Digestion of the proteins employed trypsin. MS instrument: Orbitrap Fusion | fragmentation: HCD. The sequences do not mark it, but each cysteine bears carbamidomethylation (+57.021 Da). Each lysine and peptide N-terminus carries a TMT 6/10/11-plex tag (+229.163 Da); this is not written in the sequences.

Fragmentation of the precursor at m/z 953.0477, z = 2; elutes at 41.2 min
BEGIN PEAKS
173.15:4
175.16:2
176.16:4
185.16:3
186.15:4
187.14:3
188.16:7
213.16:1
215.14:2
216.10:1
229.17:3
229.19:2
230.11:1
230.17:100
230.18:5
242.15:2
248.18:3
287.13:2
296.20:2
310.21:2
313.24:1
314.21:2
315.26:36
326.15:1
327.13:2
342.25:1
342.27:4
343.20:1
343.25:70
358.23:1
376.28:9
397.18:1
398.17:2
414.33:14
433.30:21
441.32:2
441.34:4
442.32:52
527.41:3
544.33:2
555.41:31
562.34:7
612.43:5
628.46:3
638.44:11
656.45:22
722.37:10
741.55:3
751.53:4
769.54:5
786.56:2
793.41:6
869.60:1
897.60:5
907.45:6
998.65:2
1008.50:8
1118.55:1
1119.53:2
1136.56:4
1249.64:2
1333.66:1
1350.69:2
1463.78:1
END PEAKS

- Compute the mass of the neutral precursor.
  The m/z less the proton mass (1.00728), all multiplied by 2, is 1904.081 Da.

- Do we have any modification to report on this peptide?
  No modification to report.

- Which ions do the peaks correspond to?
  whole tag 230.17
b1 343.25
b2 442.32
a1 315.26
b3 555.41
b4 656.45
y2 433.30
a2 414.33
b4-H2O 638.44
y4 722.37
y1 376.28
y7 1008.50
y3 562.34
y6 907.45
y5 793.41
b6 897.60
b5 769.54
b5-H2O 751.53
y8 1136.56
a4 628.46
internal LT-CO 187.14
a3 527.41
internal VL-CO 185.16
a5 741.55
y9 1249.64
y8-NH3 1119.53
internal VLT-H2O 296.20
y10 1350.69
y3-H2O 544.33
internal VLT 314.21
internal LQ 242.15
internal LT 215.14
internal TNA 287.13
b7 998.65
internal QT 230.11
internal VL 213.16
y10-NH3 1333.66
internal TN 216.10
y11 1463.78
y8-H2O 1118.55
internal TLQ 343.20
a6 869.60

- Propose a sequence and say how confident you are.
  LVLTLQTNACEGK, 0.99

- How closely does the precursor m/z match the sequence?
  The mass error is +0.1 ppm, as the calculated m/z is 953.0476.